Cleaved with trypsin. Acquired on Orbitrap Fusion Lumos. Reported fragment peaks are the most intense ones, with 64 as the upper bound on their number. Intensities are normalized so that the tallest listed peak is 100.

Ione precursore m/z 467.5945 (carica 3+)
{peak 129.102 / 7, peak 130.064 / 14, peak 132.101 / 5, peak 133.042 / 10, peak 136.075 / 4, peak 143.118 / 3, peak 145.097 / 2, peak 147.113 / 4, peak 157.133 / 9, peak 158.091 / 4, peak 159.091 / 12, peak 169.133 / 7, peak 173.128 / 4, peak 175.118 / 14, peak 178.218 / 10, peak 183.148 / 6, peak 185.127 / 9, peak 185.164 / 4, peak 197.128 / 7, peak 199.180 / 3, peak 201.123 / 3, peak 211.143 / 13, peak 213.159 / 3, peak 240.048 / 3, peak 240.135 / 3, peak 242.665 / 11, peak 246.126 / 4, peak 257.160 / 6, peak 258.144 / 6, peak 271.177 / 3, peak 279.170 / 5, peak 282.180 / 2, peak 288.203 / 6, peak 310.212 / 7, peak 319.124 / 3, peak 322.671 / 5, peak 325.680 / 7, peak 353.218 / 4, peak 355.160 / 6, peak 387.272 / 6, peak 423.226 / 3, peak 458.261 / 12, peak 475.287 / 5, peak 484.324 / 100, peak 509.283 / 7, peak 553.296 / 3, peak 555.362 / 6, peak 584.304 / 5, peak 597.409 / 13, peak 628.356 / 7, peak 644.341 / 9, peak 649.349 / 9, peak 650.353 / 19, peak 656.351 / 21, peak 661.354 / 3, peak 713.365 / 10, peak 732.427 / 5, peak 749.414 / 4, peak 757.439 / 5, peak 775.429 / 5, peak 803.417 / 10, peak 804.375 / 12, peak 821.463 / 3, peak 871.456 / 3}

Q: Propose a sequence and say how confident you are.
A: KETVWC(cam)LPVLR (99%)

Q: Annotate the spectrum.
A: 133.04: immonium C(cam); 158.09: y1-NH3; 159.09: immonium W; 169.13: internal PV-CO; 173.13: internal TV-CO; 175.12: y1; 183.15: internal LP-CO; 185.16: internal VL-CO; 197.13: internal PV; 201.12: internal TV; 211.14: internal LP; 213.16: internal VL; 240.14: b2-H2O; 242.67: y4²⁺; 258.14: b2; 271.18: y2-NH3; 288.20: y2; 310.21: internal LPV; 322.67: b5²⁺; 387.27: y3; 458.26: b4; 484.32: y4; 597.41: y5; 644.34: b5; 757.44: y6; 804.38: b6

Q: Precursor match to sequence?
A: The expected m/z is 467.5955, making the error -2.1 ppm.

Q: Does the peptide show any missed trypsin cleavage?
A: Yes, 1: after K1.